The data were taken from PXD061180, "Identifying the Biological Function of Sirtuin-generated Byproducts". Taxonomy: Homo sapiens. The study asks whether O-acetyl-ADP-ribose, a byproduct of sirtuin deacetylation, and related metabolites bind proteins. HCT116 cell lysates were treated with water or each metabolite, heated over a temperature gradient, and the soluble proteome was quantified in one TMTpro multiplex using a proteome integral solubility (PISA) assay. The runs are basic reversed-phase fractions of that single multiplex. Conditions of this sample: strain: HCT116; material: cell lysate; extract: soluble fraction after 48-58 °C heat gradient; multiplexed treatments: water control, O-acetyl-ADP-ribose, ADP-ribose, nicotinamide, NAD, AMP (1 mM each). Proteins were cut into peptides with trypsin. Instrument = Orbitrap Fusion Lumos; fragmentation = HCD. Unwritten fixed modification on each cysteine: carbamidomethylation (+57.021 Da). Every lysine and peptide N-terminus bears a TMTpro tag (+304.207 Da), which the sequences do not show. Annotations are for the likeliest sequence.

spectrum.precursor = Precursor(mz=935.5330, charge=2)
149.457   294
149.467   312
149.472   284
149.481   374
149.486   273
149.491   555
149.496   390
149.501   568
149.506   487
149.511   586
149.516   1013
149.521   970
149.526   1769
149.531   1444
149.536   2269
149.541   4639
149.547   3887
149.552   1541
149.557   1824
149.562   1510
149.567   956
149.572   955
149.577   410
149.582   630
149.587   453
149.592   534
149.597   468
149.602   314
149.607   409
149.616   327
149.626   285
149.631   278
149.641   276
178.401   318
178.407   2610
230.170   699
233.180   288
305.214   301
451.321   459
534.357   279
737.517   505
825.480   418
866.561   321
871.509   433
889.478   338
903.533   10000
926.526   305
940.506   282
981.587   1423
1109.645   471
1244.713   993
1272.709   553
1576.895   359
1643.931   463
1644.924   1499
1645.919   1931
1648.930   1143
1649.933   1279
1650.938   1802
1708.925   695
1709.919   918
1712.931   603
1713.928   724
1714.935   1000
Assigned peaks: 451.321: y1+ | 889.478: y4+ | 737.517: b1+ | 866.561: b2+ | 981.587: b3+ | 1109.645: b4+ | 1272.709: b5+ | 534.357: y2-CH4SO+ | 825.480: y4-CH4SO+ | 940.506: y5-CH4SO+ | 1244.713: a5+ | 903.533: precursor-CH4SO++ | 926.526: precursor-H2O++ | 305.214: tag ion
Rank 1: KEDQYM(+15.99)K
ID confidence: fairly confident, 90%
Competing matches: -
Mods: oxidation on M6
Intensity explained: 26%
Cleavages seen: 6 of 6
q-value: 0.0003
From protein: Biliverdin reductase A (BLVRA, P53004)
Protein positions: 194-200
Protein's organism: Homo sapiens
Observed mass: 1869.051 Da
Order not shown by the fragments: none